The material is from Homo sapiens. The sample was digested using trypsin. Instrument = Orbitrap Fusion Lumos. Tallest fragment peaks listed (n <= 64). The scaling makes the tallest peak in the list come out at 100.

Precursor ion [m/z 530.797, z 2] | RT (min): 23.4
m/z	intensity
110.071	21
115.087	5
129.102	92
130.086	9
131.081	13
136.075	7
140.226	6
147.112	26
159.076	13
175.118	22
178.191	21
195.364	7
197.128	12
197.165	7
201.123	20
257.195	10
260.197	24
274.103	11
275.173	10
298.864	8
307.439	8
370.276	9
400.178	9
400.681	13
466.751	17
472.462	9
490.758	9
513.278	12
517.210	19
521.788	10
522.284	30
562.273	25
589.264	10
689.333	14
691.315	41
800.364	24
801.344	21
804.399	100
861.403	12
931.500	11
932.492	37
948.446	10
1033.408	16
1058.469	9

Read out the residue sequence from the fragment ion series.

Neutral mass 1059.579 Da (precursor m/z 530.797, 2+).

y series read C-terminus first; origin at water plus a proton (19.018):
y1 175.118: +156.100 = R
y 562.273: +387.155 = an unresolved gap
y 691.315: +129.042 = E
y 804.399: +113.084 = L/I
y 932.492: +128.093 = K
MH+ exceeds the last y ion by 128.09, corresponding to K

Here is the b series, read from the N-terminus and starting from a proton (1.007):
b2 257.195: +256.188 = possibly K + K
b3 370.276: +113.081 = L/I

Putting the steps together: KKLE[gap 387.155]R. This is not a full sequence. L is written for L/I.

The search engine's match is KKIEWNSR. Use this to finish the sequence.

387.155 Da is WNS, whose residues add up to 387.154.
Its calculated mass is 1059.583 Da, and the precursor gives 1059.579.

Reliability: 0.99
Fragment annotation:
  175.12 y1
  562.27 y4
  691.32 y5
  804.40 y6
  932.49 y7
  466.75 y7++
  257.20 b2
  370.28 b3
  521.79 p-H2O++
  522.28 p-NH3++